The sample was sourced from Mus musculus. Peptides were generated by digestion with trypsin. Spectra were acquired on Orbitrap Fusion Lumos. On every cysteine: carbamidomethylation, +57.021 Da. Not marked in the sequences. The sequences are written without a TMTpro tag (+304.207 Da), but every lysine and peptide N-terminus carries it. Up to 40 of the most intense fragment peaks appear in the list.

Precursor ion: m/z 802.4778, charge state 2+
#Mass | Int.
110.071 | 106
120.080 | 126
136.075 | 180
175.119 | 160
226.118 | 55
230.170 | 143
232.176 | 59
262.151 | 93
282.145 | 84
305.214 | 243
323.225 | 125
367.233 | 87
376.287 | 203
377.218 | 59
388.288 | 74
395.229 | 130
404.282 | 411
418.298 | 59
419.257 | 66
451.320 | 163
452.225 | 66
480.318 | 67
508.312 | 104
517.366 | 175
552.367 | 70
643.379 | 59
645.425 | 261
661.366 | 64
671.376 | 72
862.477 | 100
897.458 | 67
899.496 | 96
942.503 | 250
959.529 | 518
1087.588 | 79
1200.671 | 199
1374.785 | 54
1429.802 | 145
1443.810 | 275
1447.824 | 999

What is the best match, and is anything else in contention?
VLQPPSILYGGR (confidence 99%)

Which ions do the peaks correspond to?
136.075 Y immonium; 175.119 y_1+; 226.118 internal QP; 282.145 internal PPS; 305.214 tag ion; 376.287 a_1+; 395.229 internal PPSI; 404.282 b_1+; 452.225 y_4+; 508.312 internal PPSIL; 517.366 b_2+; 645.425 b_3+; 661.366 y_6-NH3+; 671.376 internal PPSILY; 862.477 y_8+; 942.503 y_9-NH3+; 959.529 y_9+; 1087.588 y_10+; 1200.671 y_11+

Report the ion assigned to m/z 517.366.
The signal at m/z 517.366 is annotated b_2+: the first 2 residues (VL), charge 1+.

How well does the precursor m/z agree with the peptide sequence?
From the calculated m/z, 802.4782, an error of -0.5 ppm follows.